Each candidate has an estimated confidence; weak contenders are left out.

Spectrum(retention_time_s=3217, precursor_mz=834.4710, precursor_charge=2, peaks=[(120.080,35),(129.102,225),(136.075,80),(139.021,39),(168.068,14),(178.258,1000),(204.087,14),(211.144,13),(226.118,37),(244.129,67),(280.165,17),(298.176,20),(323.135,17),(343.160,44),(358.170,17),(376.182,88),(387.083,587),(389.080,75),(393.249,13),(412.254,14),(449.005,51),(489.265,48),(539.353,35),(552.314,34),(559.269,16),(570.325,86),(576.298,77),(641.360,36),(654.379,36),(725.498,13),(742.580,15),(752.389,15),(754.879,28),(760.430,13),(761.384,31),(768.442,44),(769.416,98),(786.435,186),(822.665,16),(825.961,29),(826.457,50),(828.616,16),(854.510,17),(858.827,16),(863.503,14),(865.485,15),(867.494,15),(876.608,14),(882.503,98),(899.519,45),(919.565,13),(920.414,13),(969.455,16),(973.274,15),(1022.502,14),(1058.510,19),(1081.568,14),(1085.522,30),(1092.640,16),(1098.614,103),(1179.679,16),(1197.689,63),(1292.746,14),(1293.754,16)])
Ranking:
1. INDKVAQLPLSLKDN (confidence 99%)
Mods: none
Formula: C73H126N20O24
Calculated mass: 1666.9254 Da
Error: +1.2 ppm
Cleavages seen: 10 of 14
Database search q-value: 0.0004
From protein: Neuronal pentraxin receptor (NPTXR, O95502)
Observed mass: 1666.927 Da
Labelled peaks: 280.17 -> internal PLS-H2O | 298.18 -> internal PLS | 343.16 -> b3+ | 358.17 -> y3-H2O+ | 376.18 -> y3+ | 412.25 -> internal VAQL | 489.27 -> y4+ | 539.35 -> internal PLSLK | 552.31 -> b5-H2O+ | 559.27 -> y5-NH3+ | 570.33 -> b5+ | 576.30 -> y5+ | 641.36 -> b6+ | 654.38 -> internal PLSLKD | 752.39 -> b7-NH3+ | 768.44 -> b14++ | 769.42 -> b7+ | 786.44 -> y7+ | 825.96 -> precursor-NH3++ | 826.46 -> precursor-NH3++ isotope | 854.51 -> a8+ | 865.49 -> b8-NH3+ | 882.50 -> b8+ | 899.52 -> y8+ | 1092.64 -> b10+ | 1098.61 -> y10+ | 1179.68 -> b11+ | 1197.69 -> y11+ | 1292.75 -> b12+ | 1293.75 -> b12+ isotope

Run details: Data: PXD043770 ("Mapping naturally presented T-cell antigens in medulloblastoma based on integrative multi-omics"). Sampled organism(s): Homo sapiens. Take into account that no protease digestion was applied to these peptides. MS instrument: Orbitrap Fusion Lumos | fragmentation: HCD.